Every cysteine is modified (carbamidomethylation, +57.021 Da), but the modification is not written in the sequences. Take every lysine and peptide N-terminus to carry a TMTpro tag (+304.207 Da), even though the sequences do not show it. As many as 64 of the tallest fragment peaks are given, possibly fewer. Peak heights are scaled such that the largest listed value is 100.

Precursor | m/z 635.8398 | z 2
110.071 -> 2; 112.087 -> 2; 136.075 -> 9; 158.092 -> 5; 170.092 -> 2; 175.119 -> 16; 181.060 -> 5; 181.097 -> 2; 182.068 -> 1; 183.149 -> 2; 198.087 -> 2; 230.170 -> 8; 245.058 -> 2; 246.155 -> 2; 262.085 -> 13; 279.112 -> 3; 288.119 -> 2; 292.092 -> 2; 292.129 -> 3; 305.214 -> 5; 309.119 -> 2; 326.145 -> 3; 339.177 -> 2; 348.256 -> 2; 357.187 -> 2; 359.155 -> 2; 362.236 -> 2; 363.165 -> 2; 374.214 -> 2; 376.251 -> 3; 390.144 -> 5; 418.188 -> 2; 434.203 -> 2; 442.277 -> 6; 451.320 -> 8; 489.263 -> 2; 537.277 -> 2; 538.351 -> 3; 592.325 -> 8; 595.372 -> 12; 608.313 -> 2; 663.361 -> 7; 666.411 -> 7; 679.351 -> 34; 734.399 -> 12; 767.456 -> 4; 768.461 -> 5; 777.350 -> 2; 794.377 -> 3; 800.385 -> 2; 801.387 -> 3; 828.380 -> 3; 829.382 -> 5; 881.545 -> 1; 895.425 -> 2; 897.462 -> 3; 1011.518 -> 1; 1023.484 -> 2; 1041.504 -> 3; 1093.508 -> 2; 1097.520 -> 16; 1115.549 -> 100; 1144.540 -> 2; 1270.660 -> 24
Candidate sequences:
1) ATDAAYQAR [high]
Monoisotopic mass: 1269.6638 Da; Mass error: +1.0 ppm; Bond coverage: 8 of 8; Taxon: Mus musculus; Observed mass: 1269.665 Da; Stretches of unproven order: none
Identified fragments:
- 112.087: immonium R-NH3
- 136.075: immonium Y
- 158.092: y1-NH3
- 175.119: y1
- 246.155: y2
- 288.119: int TDA
- 305.214: cleaved tag
- 348.256: a1
- 357.187: y3-NH3
- 359.155: int TDAA
- 363.165: int AYQ
- 374.214: y3
- 376.251: b1
- 434.203: int AAYQ
- 537.277: y4
- 592.325: b3
- 608.313: y5
- 663.361: b4
- 679.351: y6
- 734.399: b5
- 777.350: y7-NH3
- 794.377: y7
- 895.425: y8
- 897.462: b6

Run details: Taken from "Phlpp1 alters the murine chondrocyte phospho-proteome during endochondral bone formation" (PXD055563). Sample species: Mus musculus. Experimental condition: material: chondrocytes; extract: total protein (unenriched); fraction: 05. Digestion enzyme: trypsin. Recorded on Orbitrap Fusion Lumos.